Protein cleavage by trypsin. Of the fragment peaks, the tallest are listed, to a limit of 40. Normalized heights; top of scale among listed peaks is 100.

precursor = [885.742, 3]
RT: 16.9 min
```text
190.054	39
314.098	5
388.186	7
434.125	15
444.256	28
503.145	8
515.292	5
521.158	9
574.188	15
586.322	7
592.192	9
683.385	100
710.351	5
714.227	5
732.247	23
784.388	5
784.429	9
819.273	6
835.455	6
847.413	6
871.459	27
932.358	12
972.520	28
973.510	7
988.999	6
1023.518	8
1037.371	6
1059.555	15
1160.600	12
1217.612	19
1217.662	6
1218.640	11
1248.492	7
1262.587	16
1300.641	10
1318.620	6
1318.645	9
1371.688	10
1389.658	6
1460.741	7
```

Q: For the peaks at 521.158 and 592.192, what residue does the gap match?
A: The distance between the peaks is 71.034, which fits the residue mass of alanine (A), 71.037.

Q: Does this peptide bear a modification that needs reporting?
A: Yes, this peptide has acetylation on the N-terminus and oxidation on M1.

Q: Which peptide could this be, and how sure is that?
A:
1) [Acetyl]-M[Oxidation]EDSASASLSSAAATGTSTSTPAAPTAR, probability 99%

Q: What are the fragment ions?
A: y4 444.256, y5 +A 515.292, y6 +A 586.322, y7 +P 683.385, y8 +T 784.429, y9 +S 871.459, y10 +T 972.520, y11 +S 1059.555, y12 +T 1160.600, y13 +G 1217.612, y14 +T 1318.645, y16 +AA 1460.741, y22++ 988.999, b1 +[Acetyl]-M[Oxidation] 190.054, b3 +ED 434.125, b4 +S 521.158, b5 +A 592.192, y14-H2O 1300.641, y15-H2O 1371.688, y23-H2O++ 1023.518, b4-H2O 503.145, b5-H2O 574.188, b7-H2O 732.247, b8-H2O 819.273, b9-H2O 932.358, b13-H2O 1248.492

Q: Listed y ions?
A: y4, y5, y6, y7, y8, y9, y10, y11, y12, y13, y14, y16 and y22.